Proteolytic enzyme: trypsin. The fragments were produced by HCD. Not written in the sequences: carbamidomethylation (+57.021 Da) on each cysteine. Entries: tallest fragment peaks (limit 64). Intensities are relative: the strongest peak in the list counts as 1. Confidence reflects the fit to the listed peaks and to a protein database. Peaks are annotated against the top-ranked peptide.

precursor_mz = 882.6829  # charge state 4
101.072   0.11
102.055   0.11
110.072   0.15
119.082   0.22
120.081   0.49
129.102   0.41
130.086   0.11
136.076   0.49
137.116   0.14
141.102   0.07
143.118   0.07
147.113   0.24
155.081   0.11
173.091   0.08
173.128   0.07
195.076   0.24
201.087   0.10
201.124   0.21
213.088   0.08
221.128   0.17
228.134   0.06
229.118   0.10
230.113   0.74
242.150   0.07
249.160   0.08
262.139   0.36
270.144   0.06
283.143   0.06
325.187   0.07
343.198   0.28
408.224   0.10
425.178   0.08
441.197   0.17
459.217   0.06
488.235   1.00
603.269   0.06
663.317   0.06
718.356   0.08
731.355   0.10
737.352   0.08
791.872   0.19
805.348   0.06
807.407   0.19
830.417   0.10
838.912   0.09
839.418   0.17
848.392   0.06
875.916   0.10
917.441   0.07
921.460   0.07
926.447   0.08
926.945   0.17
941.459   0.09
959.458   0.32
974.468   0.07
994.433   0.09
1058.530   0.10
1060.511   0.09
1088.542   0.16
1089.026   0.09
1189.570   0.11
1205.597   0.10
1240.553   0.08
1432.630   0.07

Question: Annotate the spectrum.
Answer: 101.072 imm. Q; 102.055 imm. E; 120.081 imm. F; 129.102 y1-H2O; 130.086 y1-NH3; 136.076 imm. Y; 147.113 y1; 155.081 internal PG; 173.091 internal AT; 201.124 internal VE-CO; 213.088 b2-NH3; 228.134 internal GLG; 229.118 internal VE; 230.113 b2; 242.150 internal QL; 262.139 y2; 270.144 internal PAT; 325.187 b3-H2O; 343.198 b3; 488.235 y4; 603.269 y5; 731.355 y6; 791.872 b12 2+; 830.417 y7; 838.912 y15 2+; 839.418 y15 2+ M+1; 875.916 b14 2+; 917.441 b15-H2O 2+; 926.447 b15 2+; 926.945 b15 2+ M+1; 941.459 y8-H2O; 959.458 y8; 1058.530 y9; 1088.542 b19 2+; 1205.597 y10

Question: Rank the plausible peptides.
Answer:
- TQLYDKQREEYQPATPGLGM[Oxidation]FVEVKDPEDK 99%

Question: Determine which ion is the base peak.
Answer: The ion y4 accounts for m/z 488.235: the last 4 residues (PEDK), charge 1+.